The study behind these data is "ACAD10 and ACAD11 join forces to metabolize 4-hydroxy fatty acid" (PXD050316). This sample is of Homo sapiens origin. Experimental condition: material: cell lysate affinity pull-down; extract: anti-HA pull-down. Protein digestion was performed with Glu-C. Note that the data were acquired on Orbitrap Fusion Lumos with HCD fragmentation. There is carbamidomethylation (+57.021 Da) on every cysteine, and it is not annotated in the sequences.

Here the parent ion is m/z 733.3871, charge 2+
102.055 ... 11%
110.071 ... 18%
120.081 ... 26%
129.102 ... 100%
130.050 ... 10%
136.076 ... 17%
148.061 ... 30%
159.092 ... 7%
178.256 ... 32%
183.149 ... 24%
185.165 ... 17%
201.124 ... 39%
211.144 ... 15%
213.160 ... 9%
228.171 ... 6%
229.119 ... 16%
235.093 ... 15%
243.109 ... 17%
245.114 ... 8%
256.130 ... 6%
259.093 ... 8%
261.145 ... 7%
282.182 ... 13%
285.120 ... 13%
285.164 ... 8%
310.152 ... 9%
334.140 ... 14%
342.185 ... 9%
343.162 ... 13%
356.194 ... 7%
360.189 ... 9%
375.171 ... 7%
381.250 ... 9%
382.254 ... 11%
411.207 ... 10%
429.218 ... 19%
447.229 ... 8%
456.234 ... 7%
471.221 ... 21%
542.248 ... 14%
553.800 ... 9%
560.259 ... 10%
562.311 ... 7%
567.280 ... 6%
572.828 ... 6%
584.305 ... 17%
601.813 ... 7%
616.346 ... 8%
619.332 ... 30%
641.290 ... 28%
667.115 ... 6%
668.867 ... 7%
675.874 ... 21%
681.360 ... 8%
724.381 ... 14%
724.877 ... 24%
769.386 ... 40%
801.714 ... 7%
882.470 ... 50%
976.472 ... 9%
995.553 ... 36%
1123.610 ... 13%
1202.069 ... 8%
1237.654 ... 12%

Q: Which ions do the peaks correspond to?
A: 102.06 [Imm-E] | 130.05 [y1-18] | 136.08 [Imm-Y] | 148.06 [y1] | 201.12 [a2] | 229.12 [b2] | 235.09 [y2] | 243.11 [NQ internal] | 343.16 [b3] | 356.19 [LNQ internal] | 471.22 [b4] | 553.80 [y9-17^2] | 562.31 [y9^2] | 567.28 [b5-17] | 572.83 [b9^2] | 584.31 [b5] | 616.35 [b10^2] | 619.33 [y10^2] | 641.29 [y5] | 675.87 [y11^2] | 724.38 [prec-18^2] | 724.88 [prec-17^2] | 769.39 [y6] | 882.47 [y7] | 995.55 [y8] | 1123.61 [y9] | 1237.65 [y10]

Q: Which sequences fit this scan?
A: DLNQLIKRYSSE
Chance of being right: 99%

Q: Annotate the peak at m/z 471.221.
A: The m/z 471.221 peak is b4, meaning the first 4 residues (DLNQ), charge 1+.

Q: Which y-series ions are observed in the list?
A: y1, y2, y5, y6, y7, y8, y9, y10 and y11.

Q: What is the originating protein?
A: Nucleolar complex protein 3 homolog (NOC3L, Q8WTT2), residues 771 to 782.

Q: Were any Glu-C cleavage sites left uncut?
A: The peptide contains none.